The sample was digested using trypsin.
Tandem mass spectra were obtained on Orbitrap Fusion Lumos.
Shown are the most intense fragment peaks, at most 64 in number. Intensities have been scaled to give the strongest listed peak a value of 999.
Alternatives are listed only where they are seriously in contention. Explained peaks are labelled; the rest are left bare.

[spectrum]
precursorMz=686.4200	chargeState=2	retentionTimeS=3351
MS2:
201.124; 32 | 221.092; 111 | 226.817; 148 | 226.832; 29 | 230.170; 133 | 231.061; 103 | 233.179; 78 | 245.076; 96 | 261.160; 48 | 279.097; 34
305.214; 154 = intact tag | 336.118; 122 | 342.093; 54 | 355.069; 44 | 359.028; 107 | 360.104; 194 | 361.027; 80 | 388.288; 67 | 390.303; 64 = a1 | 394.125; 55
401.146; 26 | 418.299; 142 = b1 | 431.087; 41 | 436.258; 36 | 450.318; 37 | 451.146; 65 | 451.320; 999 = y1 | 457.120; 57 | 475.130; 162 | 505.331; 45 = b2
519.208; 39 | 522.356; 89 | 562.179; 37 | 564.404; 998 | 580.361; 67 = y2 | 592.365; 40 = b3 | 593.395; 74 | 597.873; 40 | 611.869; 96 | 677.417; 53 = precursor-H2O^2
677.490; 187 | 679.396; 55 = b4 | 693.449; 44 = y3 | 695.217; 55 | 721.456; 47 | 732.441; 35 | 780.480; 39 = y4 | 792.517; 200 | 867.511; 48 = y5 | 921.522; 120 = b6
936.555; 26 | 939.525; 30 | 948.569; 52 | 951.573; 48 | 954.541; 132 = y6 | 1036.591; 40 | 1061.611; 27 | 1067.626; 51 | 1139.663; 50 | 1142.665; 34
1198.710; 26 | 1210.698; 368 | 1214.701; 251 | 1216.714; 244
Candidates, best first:
1) (tmtpro)-LSSSLEK(tmtpro) | 0.99
Modifications: a TMTpro tag on the N-terminus and a TMTpro tag on K7
Chemical formula: C48[13C]14H108N10[15N]4O19
Theoretical neutral mass: 1370.8266 Da
Precursor error: -0.9 ppm
Share of listed intensity explained: 28%
Backbone bonds with an ion: 6 of 6
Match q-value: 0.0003
Observed mass: 1370.825 Da
Residues whose order the peaks leave open: none